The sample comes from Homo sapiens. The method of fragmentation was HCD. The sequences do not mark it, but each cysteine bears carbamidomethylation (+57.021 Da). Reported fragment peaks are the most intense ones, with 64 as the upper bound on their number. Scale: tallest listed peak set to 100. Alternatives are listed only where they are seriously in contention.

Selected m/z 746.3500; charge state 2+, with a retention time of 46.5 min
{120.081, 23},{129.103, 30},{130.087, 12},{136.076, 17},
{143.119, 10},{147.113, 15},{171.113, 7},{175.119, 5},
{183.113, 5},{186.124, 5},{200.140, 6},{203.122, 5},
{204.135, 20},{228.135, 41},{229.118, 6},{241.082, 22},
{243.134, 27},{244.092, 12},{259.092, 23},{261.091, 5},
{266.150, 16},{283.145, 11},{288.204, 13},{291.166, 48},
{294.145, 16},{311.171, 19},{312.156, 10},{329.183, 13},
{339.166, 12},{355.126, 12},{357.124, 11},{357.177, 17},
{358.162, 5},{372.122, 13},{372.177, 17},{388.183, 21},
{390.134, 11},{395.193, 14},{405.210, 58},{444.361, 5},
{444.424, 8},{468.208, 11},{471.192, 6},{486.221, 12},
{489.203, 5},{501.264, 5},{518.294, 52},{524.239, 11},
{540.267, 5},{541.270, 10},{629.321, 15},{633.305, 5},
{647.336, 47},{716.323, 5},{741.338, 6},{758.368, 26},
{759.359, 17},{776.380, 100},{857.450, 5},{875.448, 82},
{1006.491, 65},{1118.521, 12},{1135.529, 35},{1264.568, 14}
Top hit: GGLEEMVEELNSGK - 90%
Mods: none
Elemental formula: C61H102N16O25S
Monoisotopic mass: 1490.6923 Da
Precursor mass error: -4.6 ppm
Intensity explained: 78%
Bonds covered: 11 of 13
From protein: Drebrin-like protein (DBNL, Q9UJU6)
Labelled peaks:
{120.081, 23} ?,{129.103, 30} y1-H2O,{130.087, 12} y1-NH3,{136.076, 17} ?,
{143.119, 10} internal-GL-CO,{147.113, 15} y1,{171.113, 7} internal-GL,{175.119, 5} ?,
{183.113, 5} ?,{186.124, 5} y2-H2O,{200.140, 6} a3,{203.122, 5} ?,
{204.135, 20} y2,{228.135, 41} b3,{229.118, 6} internal-VE,{241.082, 22} internal-EE-H2O,
{243.134, 27} internal-LE,{244.092, 12} ?,{259.092, 23} internal-EE,{261.091, 5} internal-EM,
{266.150, 16} ?,{283.145, 11} ?,{288.204, 13} ?,{291.166, 48} y3,
{294.145, 16} ?,{311.171, 19} ?,{312.156, 10} ?,{329.183, 13} a4,
{339.166, 12} b4-H2O,{355.126, 12} ?,{357.124, 11} ?,{357.177, 17} b4,
{358.162, 5} internal-VEE,{372.122, 13} internal-EEM-H2O,{372.177, 17} internal-LEE,{388.183, 21} y4-NH3,
{390.134, 11} internal-EEM,{395.193, 14} ?,{405.210, 58} y4,{444.361, 5} ?,
{444.424, 8} ?,{468.208, 11} b5-H2O,{471.192, 6} ?,{486.221, 12} b5,
{489.203, 5} internal-EEMV,{501.264, 5} y5-NH3,{518.294, 52} y5,{524.239, 11} ?,
{540.267, 5} ?,{541.270, 10} ?,{629.321, 15} y6-H2O,{633.305, 5} ?,
{647.336, 47} y6,{716.323, 5} b7,{741.338, 6} ?,{758.368, 26} y7-H2O,
{759.359, 17} y7-NH3,{776.380, 100} y7,{857.450, 5} ?,{875.448, 82} y8,
{1006.491, 65} y9,{1118.521, 12} ?,{1135.529, 35} y10,{1264.568, 14} y11